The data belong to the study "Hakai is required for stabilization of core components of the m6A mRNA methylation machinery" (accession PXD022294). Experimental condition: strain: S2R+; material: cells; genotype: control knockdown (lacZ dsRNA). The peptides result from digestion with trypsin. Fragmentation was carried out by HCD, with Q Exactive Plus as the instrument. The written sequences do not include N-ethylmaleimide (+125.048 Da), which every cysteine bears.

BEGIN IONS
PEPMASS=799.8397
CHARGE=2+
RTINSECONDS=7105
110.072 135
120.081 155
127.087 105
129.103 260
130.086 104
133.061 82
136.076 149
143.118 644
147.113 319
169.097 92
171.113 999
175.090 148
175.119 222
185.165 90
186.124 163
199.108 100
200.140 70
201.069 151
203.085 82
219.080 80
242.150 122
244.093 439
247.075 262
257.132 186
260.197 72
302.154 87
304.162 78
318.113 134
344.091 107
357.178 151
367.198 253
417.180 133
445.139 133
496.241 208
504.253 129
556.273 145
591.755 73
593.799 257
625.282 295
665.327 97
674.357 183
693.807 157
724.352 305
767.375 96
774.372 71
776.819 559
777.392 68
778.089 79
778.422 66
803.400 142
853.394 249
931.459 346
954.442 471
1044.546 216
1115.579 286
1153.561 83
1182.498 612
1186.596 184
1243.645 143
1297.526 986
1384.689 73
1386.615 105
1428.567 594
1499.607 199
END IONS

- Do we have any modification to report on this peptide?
  The answer is no.

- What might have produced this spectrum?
  VAMDCTEVEEGYK, probability 99%

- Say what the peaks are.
  147.11 (y1), 367.20 (y3), 496.24 (y4), 625.28 (y5), 724.35 (y6), 853.39 (y7), 954.44 (y8), 1182.50 (y9), 591.76 (y9^2), 1297.53 (y10), 1428.57 (y11), 1499.61 (y12), 171.11 (b2), 302.15 (b3), 417.18 (b4), 129.10 (y1-H2O), 130.09 (y1-NH3), 143.12 (a2), 175.09 (int AM-CO), 203.09 (int AM), 219.08 (int MD-CO), 247.08 (int MD), 318.11 (int AMD), 344.09 (int DC), 445.14 (int DCT), 136.08 (imm. Y)

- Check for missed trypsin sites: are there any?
  Missed sites: 0.

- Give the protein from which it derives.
  Filamin-A (cher, Q9VEN1), residues 2036 to 2048 (other genes whose proteins hold it: 2).

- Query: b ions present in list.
  b2, b3 and b4.